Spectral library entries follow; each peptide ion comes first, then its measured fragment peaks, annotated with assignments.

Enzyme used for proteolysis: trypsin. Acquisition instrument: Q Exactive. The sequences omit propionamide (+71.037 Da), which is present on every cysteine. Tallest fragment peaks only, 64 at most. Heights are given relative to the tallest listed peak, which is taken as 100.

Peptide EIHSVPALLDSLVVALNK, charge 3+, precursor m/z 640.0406
120.081   100.0
548.284   85.3 = b5-H2O+
643.418   63.5 = y6+
847.467   59.1 = b8+
544.348   58.4 = y5+
734.385   56.8 = b7+
157.134   51.8 = internal AL-CO
185.129   51.0 = internal AL
566.293   49.5 = b5+
261.157   48.8 = y2+
175.120   45.3
445.277   43.7 = y4+
129.103   42.1 = y1-H2O+
229.119   40.4 = internal LD
981.512   39.0
136.076   38.0
752.399   37.5
173.129   35.0 = internal SL-CO
147.113   32.1 = y1+
110.072   30.6 = imm(H)
958.556   28.8 = y9+
907.496   28.4
201.123   28.3 = internal SL
980.498   27.9
689.397   26.4
374.242   25.7 = y3+
623.354   25.1
1094.582   23.7
215.140   23.2 = a2+
298.141   22.8 = internal LDS-H2O
760.429   22.5
865.475   22.2
510.276   21.2
449.216   20.0 = b4-H2O+
843.534   19.2 = y8+
415.228   19.0 = b8-H2O++
413.242   18.7 = internal ALLD
342.204   18.4 = internal LLD
226.119   17.6
538.298   17.5 = b10++
1093.597   17.3
467.228   17.2 = b4+
270.182   16.6 = internal VVA
756.494   16.2 = y7+
130.087   16.1 = y1-NH3+
1144.598   15.9 = b11-H2O+
244.131   15.8 = y2-NH3+
716.372   15.5 = b7-H2O+
185.166   15.4 = internal LV-CO
316.150   15.3 = internal LDS
829.463   15.2 = b8-H2O+
171.113   15.2 = internal VA
228.135   15.1 = internal LN
480.783   15.1 = b9++
960.541   14.6 = b9+
199.181   14.4
424.238   14.3 = b8++
380.194   14.1 = b3+
213.160   13.8 = internal LV
300.158   13.6
199.145   13.5 = internal VV
588.352   13.2
143.118   8.8 = internal VA-CO
183.114   8.5 = internal SL-H2O
Chance of being right: 99%

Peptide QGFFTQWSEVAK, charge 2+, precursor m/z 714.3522
120.081   100.0 = imm(F)
948.481   24.4 = y8+
719.372   23.3 = y6+
828.421   22.5
333.156   22.0 = b3+
533.294   20.5 = y5+
218.151   20.2 = y2+
147.113   18.5 = y1+
129.102   18.1 = y1-H2O+
186.088   16.3 = b2+
1095.546   14.7 = y9+
705.346   14.3 = prec-H2O++
168.077   13.0 = b2-H2O+
375.203   12.7
941.508   12.6
614.833   12.2
175.119   10.8
847.429   10.5 = y7+
316.125   10.4
136.076   10.2
330.130   10.1
226.119   9.9
757.382   9.9
984.380   9.9
157.134   9.9
585.339   9.7
101.071   9.7 = a1+
830.408   9.6 = y7-NH3+
1093.475   9.5 = b9-H2O+
201.124   9.3 = y2-NH3+
130.086   8.9 = y1-NH3+
317.220   8.8 = y3+
185.129   8.8
1003.546   8.8
200.140   8.8 = y2-H2O+
261.159   8.4
233.165   8.0
571.320   7.6
983.380   7.6
228.136   7.5
890.453   7.4
159.092   7.3 = imm(W)
315.145   7.1 = b3-H2O+
564.251   6.9 = b5-NH3+
435.204   6.8
874.476   6.4
110.072   6.2
771.413   6.2
565.272   6.0
169.061   5.9 = b2-NH3+
141.066   5.9
446.263   5.8 = y4+
158.092   5.8 = a2+
1131.548   5.7
133.061   5.6
546.238   5.5
528.316   5.5
249.123   5.4 = internal FT
230.113   5.2 = internal TQ
288.132   5.1
267.149   4.9
691.316   4.5 = b6-H2O+
341.220   4.4
244.094   4.4
Chance of being right: 99%